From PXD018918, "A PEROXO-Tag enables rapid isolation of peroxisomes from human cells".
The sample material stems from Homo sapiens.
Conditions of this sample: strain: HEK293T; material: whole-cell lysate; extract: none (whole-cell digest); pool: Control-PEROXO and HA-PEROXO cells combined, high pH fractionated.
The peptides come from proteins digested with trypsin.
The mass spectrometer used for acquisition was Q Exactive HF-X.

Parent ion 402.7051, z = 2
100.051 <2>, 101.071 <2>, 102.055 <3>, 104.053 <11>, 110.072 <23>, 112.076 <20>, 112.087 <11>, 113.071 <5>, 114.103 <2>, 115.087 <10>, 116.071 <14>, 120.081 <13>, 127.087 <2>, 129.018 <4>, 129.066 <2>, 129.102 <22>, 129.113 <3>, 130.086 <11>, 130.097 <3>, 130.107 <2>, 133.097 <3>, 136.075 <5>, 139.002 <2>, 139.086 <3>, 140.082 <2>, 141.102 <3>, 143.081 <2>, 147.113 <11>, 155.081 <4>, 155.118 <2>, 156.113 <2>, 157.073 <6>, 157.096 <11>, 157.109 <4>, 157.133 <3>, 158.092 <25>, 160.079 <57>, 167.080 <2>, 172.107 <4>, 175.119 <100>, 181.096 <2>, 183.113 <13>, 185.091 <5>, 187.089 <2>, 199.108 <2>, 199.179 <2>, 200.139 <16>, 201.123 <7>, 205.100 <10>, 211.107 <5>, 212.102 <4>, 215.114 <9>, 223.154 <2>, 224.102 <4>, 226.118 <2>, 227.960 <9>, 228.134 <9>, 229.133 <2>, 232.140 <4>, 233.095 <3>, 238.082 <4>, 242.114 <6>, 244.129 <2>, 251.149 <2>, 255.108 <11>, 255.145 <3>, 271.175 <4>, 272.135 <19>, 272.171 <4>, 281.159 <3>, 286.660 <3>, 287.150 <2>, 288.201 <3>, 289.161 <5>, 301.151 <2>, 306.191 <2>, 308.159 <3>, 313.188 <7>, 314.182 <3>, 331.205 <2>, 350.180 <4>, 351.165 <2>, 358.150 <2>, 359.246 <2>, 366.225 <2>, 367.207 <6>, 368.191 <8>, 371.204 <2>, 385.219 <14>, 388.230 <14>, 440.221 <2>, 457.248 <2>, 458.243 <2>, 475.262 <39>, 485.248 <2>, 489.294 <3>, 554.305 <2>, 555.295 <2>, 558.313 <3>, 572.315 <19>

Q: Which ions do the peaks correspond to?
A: y1 = 175.119 | y2 = 232.140 | y3 = 331.205 | y4 = 388.230 | y5 = 475.262 | y6 = 572.315 | y6 2+ = 286.660 | b2 = 233.095 | y1-H2O = 157.109 | y1-NH3 = 158.092 | y2-NH3 = 215.114 | y3-NH3 = 314.182 | y4-NH3 = 371.204 | y5-H2O = 457.248 | y6-H2O = 554.305 | a2 = 205.100 | int PSG-H2O = 224.102 | int SGV-H2O = 226.118 | int PSG = 242.114 | int SGV = 244.129 | int SGVG = 301.151 | immonium M = 104.053 | immonium R-NH3 = 112.087 | immonium R = 129.113

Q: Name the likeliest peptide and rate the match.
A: MTPSGVGR, probability 0.99

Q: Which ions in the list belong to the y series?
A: y1, y2, y3, y4, y5 and y6.

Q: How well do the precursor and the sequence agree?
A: The calculated m/z comes out at 402.7053, for an error of -0.4 ppm.

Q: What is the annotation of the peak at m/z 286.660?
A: m/z 286.660 is assigned as y6 2+, that is, the last 6 residues (PSGVGR), charge 2+.